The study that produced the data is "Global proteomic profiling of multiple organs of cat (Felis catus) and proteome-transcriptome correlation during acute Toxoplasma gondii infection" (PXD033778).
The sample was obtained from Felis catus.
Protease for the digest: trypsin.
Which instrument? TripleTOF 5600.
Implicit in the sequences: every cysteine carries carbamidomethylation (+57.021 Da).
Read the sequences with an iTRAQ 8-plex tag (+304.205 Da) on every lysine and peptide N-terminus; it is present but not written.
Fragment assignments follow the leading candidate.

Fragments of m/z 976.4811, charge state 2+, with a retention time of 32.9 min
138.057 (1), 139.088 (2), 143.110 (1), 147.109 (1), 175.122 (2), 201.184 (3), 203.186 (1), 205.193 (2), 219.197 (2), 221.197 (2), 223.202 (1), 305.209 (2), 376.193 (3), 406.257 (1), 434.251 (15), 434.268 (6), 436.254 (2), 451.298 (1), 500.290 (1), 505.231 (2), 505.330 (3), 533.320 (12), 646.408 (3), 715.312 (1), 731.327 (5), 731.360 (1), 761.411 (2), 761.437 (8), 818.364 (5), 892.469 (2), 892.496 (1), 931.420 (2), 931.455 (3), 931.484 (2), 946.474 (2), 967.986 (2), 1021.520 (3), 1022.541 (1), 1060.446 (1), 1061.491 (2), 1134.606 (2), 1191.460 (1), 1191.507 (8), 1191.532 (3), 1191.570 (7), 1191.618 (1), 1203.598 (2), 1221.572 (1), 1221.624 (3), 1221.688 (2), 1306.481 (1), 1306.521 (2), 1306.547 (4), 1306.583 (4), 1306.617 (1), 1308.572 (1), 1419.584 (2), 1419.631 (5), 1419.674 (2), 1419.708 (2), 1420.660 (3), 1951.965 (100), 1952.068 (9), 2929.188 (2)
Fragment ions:
  175.12 y1
  305.21 tag ion
  376.19 y3
  406.26 a1
  434.25 b1
  505.23 y4
  505.33 a2
  533.32 b2
  646.41 b3
  731.33 y6
  761.44 b4
  818.36 y7
  892.47 b5
  931.46 y8
  967.99 prec-NH3++
  1021.52 b6
  1134.61 b7
  1191.53 y10
  1221.62 b8
  1306.55 y11
  1419.63 y12
Call: EVIDMELSPEENSR (99%)
Modifications: only the fixed ones; Chemical formula: C74[13C]7H134N21[15N]O31S; Intensity explained: 31%; Backbone bonds with an ion: 11 of 13; Observed mass: 1950.948 Da; Order not shown by the fragments: P9-E10, N12-S13